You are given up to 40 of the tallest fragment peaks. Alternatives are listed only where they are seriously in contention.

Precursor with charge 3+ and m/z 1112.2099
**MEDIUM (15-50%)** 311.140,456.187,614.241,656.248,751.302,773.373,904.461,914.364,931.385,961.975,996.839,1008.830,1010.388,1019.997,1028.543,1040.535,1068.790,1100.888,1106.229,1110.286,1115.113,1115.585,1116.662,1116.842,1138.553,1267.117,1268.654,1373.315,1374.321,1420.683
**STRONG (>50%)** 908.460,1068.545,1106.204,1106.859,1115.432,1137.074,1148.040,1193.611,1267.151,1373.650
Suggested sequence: FYSTDSTFIHGGVDRPGSIEQPAVGP[Oxidation]EDIAR (speculative)
What each peak is: 1106.20 -> prec-H2O^3+, 1148.04 -> b21^2+, 1068.55 -> y21^2+, 1267.15 -> y24^2+, 1137.07 -> y22^2+, 1193.61 -> y23^2+, 931.39 -> b8-H2O, 614.24 -> b5, 1040.54 -> y10, 904.46 -> y17^2+, 311.14 -> b2, 961.98 -> y18^2+, 1008.83 -> y29^3+, 773.37 -> y7

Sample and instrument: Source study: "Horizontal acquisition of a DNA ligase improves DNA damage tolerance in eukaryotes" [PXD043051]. In terms of species, the sample is from Adineta vaga. Sample conditions: material: whole animal soluble protein extract. The proteins underwent trypsin digestion. The instrument was timsTOF Pro.